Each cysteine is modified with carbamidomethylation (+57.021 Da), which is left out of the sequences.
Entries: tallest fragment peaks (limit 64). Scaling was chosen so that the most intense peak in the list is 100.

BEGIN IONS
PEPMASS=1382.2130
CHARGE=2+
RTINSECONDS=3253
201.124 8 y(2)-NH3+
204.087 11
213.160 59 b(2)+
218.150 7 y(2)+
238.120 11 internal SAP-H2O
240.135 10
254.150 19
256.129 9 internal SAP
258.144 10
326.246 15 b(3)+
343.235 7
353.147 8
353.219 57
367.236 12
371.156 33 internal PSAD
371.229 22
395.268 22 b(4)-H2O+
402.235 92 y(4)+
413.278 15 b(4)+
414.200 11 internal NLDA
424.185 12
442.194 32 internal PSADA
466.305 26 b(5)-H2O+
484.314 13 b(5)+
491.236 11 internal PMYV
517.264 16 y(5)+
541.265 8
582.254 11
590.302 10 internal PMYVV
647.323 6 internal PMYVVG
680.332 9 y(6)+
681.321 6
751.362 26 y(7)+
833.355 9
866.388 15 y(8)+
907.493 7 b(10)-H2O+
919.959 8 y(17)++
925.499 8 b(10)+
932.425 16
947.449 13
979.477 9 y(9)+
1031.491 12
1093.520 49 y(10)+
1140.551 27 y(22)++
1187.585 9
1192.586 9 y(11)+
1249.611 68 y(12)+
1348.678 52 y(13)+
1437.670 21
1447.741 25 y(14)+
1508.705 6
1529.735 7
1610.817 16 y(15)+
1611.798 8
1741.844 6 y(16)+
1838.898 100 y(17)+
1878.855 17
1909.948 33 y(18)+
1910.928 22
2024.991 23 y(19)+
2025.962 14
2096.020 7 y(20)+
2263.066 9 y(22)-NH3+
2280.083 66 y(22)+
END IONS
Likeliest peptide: VIISAPSADAPMYVVGVNLDAYDPSAK [firm]
Elemental formula: C124H195N29O40S
Monoisotopic mass: 2762.3837 Da
Matched intensity: 73%
Backbone bonds with an ion: 22 of 26
Source protein: Glyceraldehyde-3-phosphate dehydrogenase (H8YU84)
Observed mass: 2762.411 Da
Order not shown by the fragments: V1-I2, P6-S7, P24-S25, A26-K27

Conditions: Sample conditions: material: dried whole insect powder. Cleaved with trypsin. Mass spectrometer: Q Exactive HF.